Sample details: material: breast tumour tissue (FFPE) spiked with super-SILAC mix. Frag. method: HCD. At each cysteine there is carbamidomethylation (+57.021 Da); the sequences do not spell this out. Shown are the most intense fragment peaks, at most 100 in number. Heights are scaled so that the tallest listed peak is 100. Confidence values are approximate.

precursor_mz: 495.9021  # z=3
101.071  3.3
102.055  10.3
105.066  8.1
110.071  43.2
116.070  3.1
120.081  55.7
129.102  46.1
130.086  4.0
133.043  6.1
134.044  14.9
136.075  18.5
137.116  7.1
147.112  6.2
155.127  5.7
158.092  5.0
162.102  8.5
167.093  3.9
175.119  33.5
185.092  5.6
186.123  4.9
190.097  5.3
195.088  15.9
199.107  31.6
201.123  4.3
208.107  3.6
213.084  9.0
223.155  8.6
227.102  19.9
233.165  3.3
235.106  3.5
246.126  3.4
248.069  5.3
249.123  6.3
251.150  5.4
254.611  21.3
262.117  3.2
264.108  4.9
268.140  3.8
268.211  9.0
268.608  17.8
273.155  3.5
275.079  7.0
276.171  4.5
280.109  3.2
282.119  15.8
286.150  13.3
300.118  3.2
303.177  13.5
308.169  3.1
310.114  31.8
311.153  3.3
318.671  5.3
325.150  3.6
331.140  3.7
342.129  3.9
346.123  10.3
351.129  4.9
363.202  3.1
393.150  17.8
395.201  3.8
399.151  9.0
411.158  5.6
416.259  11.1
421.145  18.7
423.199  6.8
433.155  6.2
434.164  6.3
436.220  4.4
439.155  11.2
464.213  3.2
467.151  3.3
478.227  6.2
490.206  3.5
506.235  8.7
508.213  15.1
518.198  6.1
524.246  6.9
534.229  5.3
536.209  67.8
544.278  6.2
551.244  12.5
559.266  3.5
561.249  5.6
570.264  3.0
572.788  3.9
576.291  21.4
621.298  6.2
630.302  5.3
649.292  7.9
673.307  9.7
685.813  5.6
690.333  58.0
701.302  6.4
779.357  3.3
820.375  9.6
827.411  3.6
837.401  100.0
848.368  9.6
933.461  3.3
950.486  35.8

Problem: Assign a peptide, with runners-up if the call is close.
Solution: PEN[+0.9840]GHIFNCIQR (99%)

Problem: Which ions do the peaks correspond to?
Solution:
imm Q 101.071
imm E 102.055
imm H 110.071
imm F 120.081
imm C(cam) 133.043
y(1)-NH3+ 158.092
int(GH-CO) 167.093
y(1)+ 175.119
int(GH) 195.088
a(2)+ 199.107
int(HI-CO) 223.155
b(2)+ 227.102
int(HI) 251.150
int(FN) 262.117
b(5)++ 268.608
int(NC) 275.079
y(2)-NH3+ 286.150
y(2)+ 303.177
int(GHI) 308.169
int(N[+0.9840]GH) 310.114
b(6)++ 325.150
b(3)+ 342.129
b(4)+ 399.151
y(3)+ 416.259
int(N[+0.9840]GHI) 423.199
int(EN[+0.9840]GH) 439.155
a(5)+ 508.213
b(5)-H2O+ 518.198
b(5)+ 536.209
y(8)++ 544.278
y(4)-NH3+ 559.266
y(9)++ 572.788
y(4)+ 576.291
a(6)+ 621.298
y(10)++ 630.302
b(6)+ 649.292
y(5)-NH3+ 673.307
y(11)-H2O++ 685.813
y(5)+ 690.333
y(6)-NH3+ 820.375
y(6)+ 837.401
y(7)-NH3+ 933.461
y(7)+ 950.486

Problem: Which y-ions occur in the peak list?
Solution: y1, y2, y3, y4, y5, y6, y7, y8, y9 and y10.

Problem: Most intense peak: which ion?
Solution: Peak at m/z 837.401, assigned y(6)+: the last 6 residues (FNCIQR), charge 1+.

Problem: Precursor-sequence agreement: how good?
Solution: The expected m/z is 495.9016, making the error +1.0 ppm.

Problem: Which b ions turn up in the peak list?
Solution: b2, b3, b4, b5 and b6.